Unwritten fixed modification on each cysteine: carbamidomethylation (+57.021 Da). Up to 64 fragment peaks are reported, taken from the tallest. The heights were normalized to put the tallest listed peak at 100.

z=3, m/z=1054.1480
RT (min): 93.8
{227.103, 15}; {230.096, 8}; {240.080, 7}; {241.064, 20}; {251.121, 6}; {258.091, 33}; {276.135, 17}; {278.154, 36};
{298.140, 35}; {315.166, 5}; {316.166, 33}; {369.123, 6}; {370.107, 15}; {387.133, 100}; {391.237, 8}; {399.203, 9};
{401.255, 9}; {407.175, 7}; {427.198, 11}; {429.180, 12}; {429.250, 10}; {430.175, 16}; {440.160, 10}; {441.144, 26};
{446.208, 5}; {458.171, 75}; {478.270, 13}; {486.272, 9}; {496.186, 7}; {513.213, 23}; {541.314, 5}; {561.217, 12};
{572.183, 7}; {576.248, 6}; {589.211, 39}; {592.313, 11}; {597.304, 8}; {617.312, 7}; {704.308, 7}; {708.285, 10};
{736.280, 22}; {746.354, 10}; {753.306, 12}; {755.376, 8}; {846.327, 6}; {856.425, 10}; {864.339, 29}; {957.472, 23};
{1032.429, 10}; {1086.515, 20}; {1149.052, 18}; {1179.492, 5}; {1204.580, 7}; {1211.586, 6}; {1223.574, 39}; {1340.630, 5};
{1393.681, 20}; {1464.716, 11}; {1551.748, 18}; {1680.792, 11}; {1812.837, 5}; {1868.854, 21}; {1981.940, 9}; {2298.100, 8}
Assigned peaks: [(278.154, "y2"), (391.237, "y3"), (478.270, "y4"), (592.313, "y5"), (755.376, "y6"), (856.425, "y7"), (957.472, "y8"), (1086.515, "y9"), (1223.574, "y10"), (1393.681, "y12"), (1464.716, "y13"), (1551.748, "y14"), (1680.792, "y15"), (1868.854, "y17"), (1981.940, "y18"), (1149.052, "y21(2+)"), (258.091, "b2"), (387.133, "b3"), (458.171, "b4"), (589.211, "b5"), (736.280, "b6"), (864.339, "b7"), (1032.429, "b9"), (1179.492, "b10"), (240.080, "b2-18"), (369.123, "b3-18"), (440.160, "b4-18"), (846.327, "b7-18"), (230.096, "a2"), (430.175, "a4"), (561.217, "a5"), (708.285, "a6"), (227.103, "PE internal"), (276.135, "FQ internal"), (298.140, "PEA internal"), (315.166, "NSI internal"), (316.166, "PAF internal"), (407.175, "MFQ internal"), (429.180, "PEAM internal"), (429.250, "PAFL internal"), (446.208, "NSIM internal"), (486.272, "PAFLG internal"), (576.248, "PEAMF internal"), (617.312, "PAFLGM internal"), (704.308, "PEAMFQ internal")]
Best match: CPEAMFQPAFLGMESAGIHETTYNSIMK
P(correct): 99%
Also possible: n/a
Modified residues: only the fixed ones
Precursor error: +1.5 ppm
Share of listed intensity explained: 81%
Backbone bonds with an ion: 22 of 27
Precursor neutral mass: 3159.422 Da

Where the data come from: The enzyme used for digestion was trypsin. Run on Q Exactive.